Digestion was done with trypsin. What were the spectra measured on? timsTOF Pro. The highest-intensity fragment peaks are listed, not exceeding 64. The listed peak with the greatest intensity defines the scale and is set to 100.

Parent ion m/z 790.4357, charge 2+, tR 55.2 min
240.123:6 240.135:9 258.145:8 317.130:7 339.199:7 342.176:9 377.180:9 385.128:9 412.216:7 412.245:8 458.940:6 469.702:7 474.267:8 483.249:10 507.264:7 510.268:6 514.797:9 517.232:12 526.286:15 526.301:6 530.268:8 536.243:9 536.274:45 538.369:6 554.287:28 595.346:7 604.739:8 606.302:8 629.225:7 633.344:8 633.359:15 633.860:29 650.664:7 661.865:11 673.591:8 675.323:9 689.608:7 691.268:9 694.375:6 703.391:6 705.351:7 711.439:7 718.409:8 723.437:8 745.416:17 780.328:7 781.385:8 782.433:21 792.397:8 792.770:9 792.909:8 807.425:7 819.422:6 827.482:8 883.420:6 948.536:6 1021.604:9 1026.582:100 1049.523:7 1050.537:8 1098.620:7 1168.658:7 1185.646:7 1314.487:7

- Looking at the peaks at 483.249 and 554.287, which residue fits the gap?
  The gap is 71.038, which matches alanine (A), residue mass 71.037.

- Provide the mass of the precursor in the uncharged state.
  1578.857 Da, which is the difference m/z − 1.00728 multiplied by 2.

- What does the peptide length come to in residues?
  17 amino acid residues.

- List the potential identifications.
  * SGLGPAAPALLGLSAER - 99%

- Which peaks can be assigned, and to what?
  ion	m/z
b3-H2O	240.135
b3	258.145
internal LGPA	339.199
b5	412.216
b6	483.249
b7-H2O	536.274
b7	554.287
y13^2	633.359
y14^2	661.865
y15^2	718.409
y7	745.416
b11	948.536
y10	1026.582
y12	1168.658

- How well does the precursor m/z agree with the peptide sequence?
  Compared with the calculated m/z (790.4438), the error amounts to -10.2 ppm.

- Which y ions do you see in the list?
  y7, y10, y12, y13, y14 and y15.

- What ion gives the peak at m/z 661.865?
  That peak, m/z 661.865, is y14^2: the last 14 residues (GPAAPALLGLSAER), charge 2+.